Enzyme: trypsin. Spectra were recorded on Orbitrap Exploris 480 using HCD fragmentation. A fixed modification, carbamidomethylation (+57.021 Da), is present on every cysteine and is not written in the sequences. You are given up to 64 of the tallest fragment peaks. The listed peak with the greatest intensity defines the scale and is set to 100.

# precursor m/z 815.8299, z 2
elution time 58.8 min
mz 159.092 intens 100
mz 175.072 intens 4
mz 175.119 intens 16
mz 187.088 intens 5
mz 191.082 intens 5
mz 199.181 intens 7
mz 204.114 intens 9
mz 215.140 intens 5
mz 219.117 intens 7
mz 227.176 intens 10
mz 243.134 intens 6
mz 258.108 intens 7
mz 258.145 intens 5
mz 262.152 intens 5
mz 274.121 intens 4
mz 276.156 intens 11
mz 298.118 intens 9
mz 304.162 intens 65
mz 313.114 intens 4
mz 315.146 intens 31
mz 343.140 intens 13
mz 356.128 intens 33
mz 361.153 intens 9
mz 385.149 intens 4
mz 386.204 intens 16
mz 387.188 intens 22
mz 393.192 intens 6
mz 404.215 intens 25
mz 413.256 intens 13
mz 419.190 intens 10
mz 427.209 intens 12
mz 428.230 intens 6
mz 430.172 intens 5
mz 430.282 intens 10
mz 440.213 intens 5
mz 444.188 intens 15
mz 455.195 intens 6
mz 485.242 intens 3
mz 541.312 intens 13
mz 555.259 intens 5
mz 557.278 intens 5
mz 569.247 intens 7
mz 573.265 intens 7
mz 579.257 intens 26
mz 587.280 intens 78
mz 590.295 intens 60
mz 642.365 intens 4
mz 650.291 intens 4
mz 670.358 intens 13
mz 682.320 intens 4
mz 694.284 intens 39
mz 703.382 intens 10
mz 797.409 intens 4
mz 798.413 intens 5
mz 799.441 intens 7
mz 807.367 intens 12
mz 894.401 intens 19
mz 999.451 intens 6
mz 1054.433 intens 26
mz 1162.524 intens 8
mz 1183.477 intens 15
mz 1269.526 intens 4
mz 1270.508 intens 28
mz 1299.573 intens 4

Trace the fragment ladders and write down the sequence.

In neutral form, the 2+ precursor at m/z 815.8299 has a mass of 1629.645 Da.

y series, C-terminal end first, starting from the mass of water plus a proton (19.018):
y1 175.119: +156.101 = R
y2 262.152: +87.033 = S
y3 393.192: +131.040 = M
y? 579.257: +186.065 = a gap consistent with W, or A + D, or E + G
y? 694.284: +115.027 = perhaps D
y? 807.367: +113.083 = L/I
y? 894.401: +87.034 = S
y? 1054.433: +160.032 = C(+57.02)
y? 1183.477: +129.044 = E
y? 1270.508: +87.031 = S
Step from the final y ion to the whole peptide (MH+): 360.14 = unidentified residues

The b series goes from the N-terminus, and its starting value is a proton (1.007):
b2 175.072: +174.065 = perhaps S + S
b3 361.153: +186.081 = W

Combined: [gap 174.065]WSECSL[gap 115.027][gap 186.065]MSR. These steps give only the mass of each gap. L = Leu or Ile.

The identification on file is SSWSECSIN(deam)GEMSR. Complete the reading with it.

174.065: SS, 174.064 by calculation
115.027: N(deam), 115.027 by calculation
186.065: GE, 186.064 by calculation
Peptide mass: 1629.640 Da (calculated).

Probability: 99%
Ion assignments: W immonium at 159.092 | b_2 at 175.072 | y_1 at 175.119 | y_2 at 262.152 | b_3-H2O at 343.140 | b_3 at 361.153 | y_3 at 393.192 | b_4-H2O at 430.172 | y_5 at 579.257 | y_6 at 694.284 | y_7 at 807.367 | y_8 at 894.401 | y_9 at 1054.433 | y_10 at 1183.477 | y_11 at 1270.508